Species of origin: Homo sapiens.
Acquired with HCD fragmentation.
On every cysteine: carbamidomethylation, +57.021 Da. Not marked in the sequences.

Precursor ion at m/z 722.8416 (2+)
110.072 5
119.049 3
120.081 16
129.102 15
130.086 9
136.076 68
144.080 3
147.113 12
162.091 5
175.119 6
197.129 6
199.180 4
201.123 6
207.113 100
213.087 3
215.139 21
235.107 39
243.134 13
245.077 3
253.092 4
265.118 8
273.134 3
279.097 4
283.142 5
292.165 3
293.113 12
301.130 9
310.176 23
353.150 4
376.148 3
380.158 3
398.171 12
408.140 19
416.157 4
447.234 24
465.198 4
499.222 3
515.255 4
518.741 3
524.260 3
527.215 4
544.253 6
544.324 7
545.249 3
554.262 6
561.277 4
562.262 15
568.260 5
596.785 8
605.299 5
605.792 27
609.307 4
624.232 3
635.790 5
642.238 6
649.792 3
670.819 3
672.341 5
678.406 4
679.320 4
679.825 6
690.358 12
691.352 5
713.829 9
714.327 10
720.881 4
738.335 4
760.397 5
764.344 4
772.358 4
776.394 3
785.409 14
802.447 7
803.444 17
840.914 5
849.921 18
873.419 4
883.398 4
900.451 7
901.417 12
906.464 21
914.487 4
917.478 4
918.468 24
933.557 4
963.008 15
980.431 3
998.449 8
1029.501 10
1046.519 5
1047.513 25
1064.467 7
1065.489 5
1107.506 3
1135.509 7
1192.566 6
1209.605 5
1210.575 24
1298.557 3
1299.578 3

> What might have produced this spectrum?
SFYEDLKN[Deamidated]HYK
Est. probability: 99%

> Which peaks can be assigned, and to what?
* 110.072 = immonium H
* 120.081 = immonium F
* 129.102 = y1-H2O+
* 130.086 = y1-NH3+
* 136.076 = immonium Y
* 147.113 = y1+
* 207.113 = a2+
* 235.107 = b2+
* 245.077 = internal ED
* 253.092 = internal N[Deamidated]H
* 265.118 = internal YE-CO
* 273.134 = internal HY-CO
* 292.165 = y2-H2O+
* 293.113 = internal YE
* 301.130 = internal HY
* 310.176 = y2+
* 380.158 = b3-H2O+
* 398.171 = b3+
* 408.140 = internal YED
* 416.157 = internal N[Deamidated]HY
* 447.234 = y3+
* 499.222 = a4+
* 515.255 = y8-H2O++
* 524.260 = y8++
* 527.215 = b4+
* 544.253 = y4-H2O+
* 562.262 = y4+
* 568.260 = b9++
* 596.785 = y9-H2O++
* 605.792 = y9++
* 624.232 = b5-H2O+
* 642.238 = b5+
* 649.792 = b10++
* 670.819 = y10-NH3++
* 679.320 = y10++
* 679.825 = y10++ isotope
* 690.358 = y5+
* 713.829 = parent-H2O++
* 714.327 = parent-NH3++
* 803.444 = y6+
* 900.451 = y7-H2O+
* 918.468 = y7+
* 980.431 = b8-H2O+
* 998.449 = b8+
* 1029.501 = y8-H2O+
* 1047.513 = y8+
* 1107.506 = a9+
* 1135.509 = b9+
* 1192.566 = y9-H2O+
* 1210.575 = y9+
* 1298.557 = b10+